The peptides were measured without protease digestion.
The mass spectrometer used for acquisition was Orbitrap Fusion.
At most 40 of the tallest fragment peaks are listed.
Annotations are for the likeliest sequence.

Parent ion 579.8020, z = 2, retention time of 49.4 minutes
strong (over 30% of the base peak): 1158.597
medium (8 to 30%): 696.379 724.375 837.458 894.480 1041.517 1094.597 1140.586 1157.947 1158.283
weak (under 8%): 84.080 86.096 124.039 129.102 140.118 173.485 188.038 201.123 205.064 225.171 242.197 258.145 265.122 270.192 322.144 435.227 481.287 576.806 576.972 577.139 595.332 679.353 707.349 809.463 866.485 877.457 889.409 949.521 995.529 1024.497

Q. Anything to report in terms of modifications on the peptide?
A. Yes. Modification list: oxidation on M10.

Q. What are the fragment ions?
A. 265.122 [y2]; 322.144 [y3]; 435.227 [y4]; 889.409 [y9]; 270.192 [b2]; 481.287 [b5]; 595.332 [b6]; 724.375 [b7]; 837.458 [b8]; 894.480 [b9]; 1041.517 [b10]; 201.123 [y2-CH4SO]; 258.145 [y3-CH4SO]; 707.349 [b7-NH3]; 877.457 [b9-NH3]; 1024.497 [b10-NH3]; 242.197 [a2]; 696.379 [a7]; 809.463 [a8]; 866.485 [a9]; 1158.597 [prec]; 86.096 [immonium L/I]

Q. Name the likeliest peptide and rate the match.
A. RLPGGNEIGM(ox)V
Match confidence: 99%

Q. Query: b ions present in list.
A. b2, b5, b6, b7, b8, b9 and b10.

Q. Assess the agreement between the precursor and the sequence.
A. The error is +2.7 ppm relative to the theoretical m/z of 579.8004.